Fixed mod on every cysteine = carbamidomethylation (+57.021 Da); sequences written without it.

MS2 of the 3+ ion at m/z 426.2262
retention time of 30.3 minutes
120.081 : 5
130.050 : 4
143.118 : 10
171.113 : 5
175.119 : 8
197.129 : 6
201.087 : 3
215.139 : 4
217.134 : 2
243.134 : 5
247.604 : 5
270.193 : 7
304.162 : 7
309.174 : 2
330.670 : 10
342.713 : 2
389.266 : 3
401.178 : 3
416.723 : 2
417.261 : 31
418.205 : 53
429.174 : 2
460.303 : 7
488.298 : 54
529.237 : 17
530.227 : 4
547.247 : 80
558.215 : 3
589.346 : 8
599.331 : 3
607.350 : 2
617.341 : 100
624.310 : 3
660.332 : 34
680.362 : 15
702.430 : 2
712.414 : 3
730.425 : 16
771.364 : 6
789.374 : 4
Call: RLFAELENER, probability 99%
Modifications: none
Elemental formula: C55H89N17O18
Calculated mass: 1275.6571 Da
Explained intensity: 88%
Observed mass: 1275.657 Da
Peak annotations: 175.12 = y1+ +R, 304.16 = y2+ +E, 418.21 = y3+ +N, 547.25 = y4+ +E, 660.33 = y5+ +L, 330.67 = y5++, 789.37 = y6+ +E, 270.19 = b2+ +RL, 417.26 = b3+ +F, 488.30 = b4+ +A, 617.34 = b5+ +E, 309.17 = b5++, 730.43 = b6+ +L, 401.18 = y3-NH3+, 529.24 = y4-H2O+, 771.36 = y6-H2O+, 599.33 = b5-H2O+, 712.41 = b6-H2O+, 389.27 = a3+, 460.30 = a4+, 589.35 = a5+, 702.43 = a6+, 201.09 = internal AE, 215.14 = internal EL-CO, 243.13 = internal EL, 120.08 = imm F

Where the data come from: Sample conditions: run type: standard. Note that fragmentation was by HCD. Origin: chemical peptide synthesis.